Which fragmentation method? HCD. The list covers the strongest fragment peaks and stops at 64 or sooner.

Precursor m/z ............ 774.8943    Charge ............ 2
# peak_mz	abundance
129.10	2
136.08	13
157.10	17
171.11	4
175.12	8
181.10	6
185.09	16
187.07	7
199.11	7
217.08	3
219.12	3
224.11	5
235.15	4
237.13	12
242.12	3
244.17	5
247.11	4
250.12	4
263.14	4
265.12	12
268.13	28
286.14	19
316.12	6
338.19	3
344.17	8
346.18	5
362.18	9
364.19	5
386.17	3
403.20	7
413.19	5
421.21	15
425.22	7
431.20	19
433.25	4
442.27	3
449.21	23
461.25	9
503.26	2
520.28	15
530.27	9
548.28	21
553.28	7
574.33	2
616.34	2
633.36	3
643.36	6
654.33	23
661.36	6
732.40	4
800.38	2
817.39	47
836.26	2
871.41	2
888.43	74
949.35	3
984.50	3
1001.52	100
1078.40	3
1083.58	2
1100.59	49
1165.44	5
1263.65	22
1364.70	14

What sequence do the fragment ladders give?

The precursor appears at m/z 774.8943 with charge 2+; its neutral mass is 1547.774 Da.

We read the y series from the C-terminus, starting from water plus a proton (19.018):
y1 175.12: +156.10 = R
y2 338.19: +163.07 = Y
y3 425.22: +87.03 = S
y4 553.28: +128.06 = Q
y5 654.33: +101.05 = T
y6 817.39: +163.06 = Y
y7 888.43: +71.04 = A
y8 1001.52: +113.09 = L/I
y9 1100.59: +99.07 = V
y10 1263.65: +163.06 = Y
y11 1364.70: +101.05 = T
From the final y ion to the whole peptide (MH+): 184.08 = a gap, perhaps P + S

Start at 1.007 (a proton) and follow the b series from the N-terminus:
b2 185.09: +184.08 = a gap, perhaps P + S
b3 286.14: +101.05 = T
b4 449.21: +163.07 = Y
b5 548.28: +99.07 = V
b6 661.36: +113.08 = L/I
b7 732.40: +71.04 = A

Sequence with mass gaps: (184.08 Da)TYVLAYTQSYR. I and L are not distinguished.

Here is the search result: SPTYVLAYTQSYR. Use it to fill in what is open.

Gap 184.08 -> SP (184.085)
Whole peptide: calculated 1547.762 Da, measured 1547.774.

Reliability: firm, 99%
Peak identities: 136.08 (imm. Y) | 157.10 (a2) | 171.11 (int. PT-CO) | 175.12 (y1) | 181.10 (int. PT-H2O) | 185.09 (b2) | 199.11 (int. PT) | 235.15 (int. YV-CO) | 237.13 (int. TY-CO) | 247.11 (int. TY-H2O) | 263.14 (int. YV) | 265.12 (int. TY) | 268.13 (b3-H2O) | 286.14 (b3) | 338.19 (y2) | 344.17 (int. PTY-H2O) | 346.18 (int. TYV-H2O) | 362.18 (int. PTY) | 364.19 (int. TYV) | 421.21 (a4) | 425.22 (y3) | 431.20 (b4-H2O) | 449.21 (b4) | 461.25 (int. PTYV) | 520.28 (a5) | 530.27 (b5-H2O) | 548.28 (b5) | 553.28 (y4) | 643.36 (b6-H2O) | 654.33 (y5) | 661.36 (b6) | 732.40 (b7) | 817.39 (y6) | 871.41 (y7-NH3) | 888.43 (y7) | 984.50 (y8-NH3) | 1001.52 (y8) | 1100.59 (y9) | 1263.65 (y10) | 1364.70 (y11)